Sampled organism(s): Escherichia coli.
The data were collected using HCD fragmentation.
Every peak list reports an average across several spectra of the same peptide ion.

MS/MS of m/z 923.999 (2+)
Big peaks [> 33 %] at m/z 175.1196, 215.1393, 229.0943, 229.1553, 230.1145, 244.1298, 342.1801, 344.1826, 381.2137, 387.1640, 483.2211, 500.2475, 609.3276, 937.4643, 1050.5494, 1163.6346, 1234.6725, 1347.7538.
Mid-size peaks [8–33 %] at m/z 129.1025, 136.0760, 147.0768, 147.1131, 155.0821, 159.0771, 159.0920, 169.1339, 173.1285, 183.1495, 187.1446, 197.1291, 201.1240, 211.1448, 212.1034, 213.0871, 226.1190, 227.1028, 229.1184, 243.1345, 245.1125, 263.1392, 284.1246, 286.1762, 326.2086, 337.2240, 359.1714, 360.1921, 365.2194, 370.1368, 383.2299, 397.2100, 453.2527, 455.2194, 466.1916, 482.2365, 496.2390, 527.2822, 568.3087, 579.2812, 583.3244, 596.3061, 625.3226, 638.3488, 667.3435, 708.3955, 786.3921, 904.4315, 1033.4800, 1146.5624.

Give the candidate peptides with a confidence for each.
- SANNLLAIINDVLDFSK | high, 99%

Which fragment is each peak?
[(147.1131, "y1"), (381.2137, "y3"), (496.2390, "y4"), (609.3276, "y5"), (708.3955, "y6"), (937.4643, "y8"), (1050.5494, "y9"), (1163.6346, "y10"), (1234.6725, "y11"), (1347.7538, "y12"), (159.0771, "b2"), (387.1640, "b4"), (500.2475, "b5"), (129.1025, "y1-H2O"), (370.1368, "b4-NH3"), (482.2365, "b5-H2O"), (483.2211, "b5-NH3"), (596.3061, "b6-NH3"), (667.3435, "b7-NH3"), (359.1714, "a4"), (342.1801, "int. NNL")]

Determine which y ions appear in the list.
y1, y3, y4, y5, y6, y8, y9, y10, y11 and y12.

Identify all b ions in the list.
b2, b4 and b5.